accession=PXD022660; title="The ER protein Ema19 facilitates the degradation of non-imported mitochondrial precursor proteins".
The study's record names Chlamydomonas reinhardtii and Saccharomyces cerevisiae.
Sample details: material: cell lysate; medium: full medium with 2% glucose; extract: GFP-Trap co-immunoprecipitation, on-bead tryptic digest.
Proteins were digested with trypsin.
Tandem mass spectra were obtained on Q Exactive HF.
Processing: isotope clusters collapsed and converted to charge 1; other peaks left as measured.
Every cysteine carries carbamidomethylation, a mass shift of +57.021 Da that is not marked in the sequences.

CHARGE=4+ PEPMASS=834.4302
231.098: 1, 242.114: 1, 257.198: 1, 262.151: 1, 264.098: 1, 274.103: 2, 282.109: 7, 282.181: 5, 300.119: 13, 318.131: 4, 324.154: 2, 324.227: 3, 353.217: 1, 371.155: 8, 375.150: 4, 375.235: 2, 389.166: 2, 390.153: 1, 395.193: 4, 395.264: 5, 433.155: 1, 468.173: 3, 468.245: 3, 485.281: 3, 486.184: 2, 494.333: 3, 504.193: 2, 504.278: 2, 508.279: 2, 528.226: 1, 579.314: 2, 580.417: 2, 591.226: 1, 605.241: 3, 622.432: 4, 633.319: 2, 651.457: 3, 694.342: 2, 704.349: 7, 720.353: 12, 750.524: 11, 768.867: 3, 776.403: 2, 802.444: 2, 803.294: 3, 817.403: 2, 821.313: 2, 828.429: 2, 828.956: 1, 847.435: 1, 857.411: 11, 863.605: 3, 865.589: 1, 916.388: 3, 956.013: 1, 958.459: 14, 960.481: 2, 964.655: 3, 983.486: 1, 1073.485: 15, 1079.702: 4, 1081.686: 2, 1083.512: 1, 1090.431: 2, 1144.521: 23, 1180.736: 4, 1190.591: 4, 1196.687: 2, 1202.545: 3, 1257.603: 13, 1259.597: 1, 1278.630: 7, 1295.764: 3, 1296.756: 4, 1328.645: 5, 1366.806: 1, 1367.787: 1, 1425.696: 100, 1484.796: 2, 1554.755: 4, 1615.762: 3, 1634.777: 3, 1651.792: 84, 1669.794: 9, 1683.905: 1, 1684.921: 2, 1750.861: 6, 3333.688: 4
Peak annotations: 262.151 y2, 375.235 y3, 504.278 y4, 633.319 y5, 720.353 y6, 857.411 y7, 958.459 y8, 1073.485 y9, 1144.521 y10, 1257.603 y11, 1328.645 y12, 1425.696 y13, 1651.792 y15, 1750.861 y16, 231.098 b2, 318.131 b3, 389.166 b4, 504.193 b5, 605.241 b6, 821.313 b8, 1190.591 b11, 1683.905 b16, 704.349 y13-H2O^2+, 768.867 y14-H2O^2+, 1634.777 y15-NH3, 300.119 b3-H2O, 371.155 b4-H2O, 486.184 b5-H2O, 916.388 b9-H2O, 257.198 int(KK), 274.103 int(SAD), 282.181 int(PAL), 324.154 int(PEP), 324.227 int(PIL), 353.217 int(PALA), 375.150 int(TSAD), 395.193 int(PEPA), 395.264 int(PILA), 433.155 int(DTDT), 468.245 int(PALAD), 494.333 int(PILAV), 508.279 int(PEPAL), 579.314 int(PEPALA), 1684.921 b16 13C
Possible identities:
1. [Acetyl]-STSADTDTIKKPILAVPEPALADTHSEEISR (99%)
Chemical formula: C143H236N38O53; Error: -0.7 ppm; Source protein: Nucleoside transporter FUN26 (FUN26, P31381); Species: Saccharomyces cerevisiae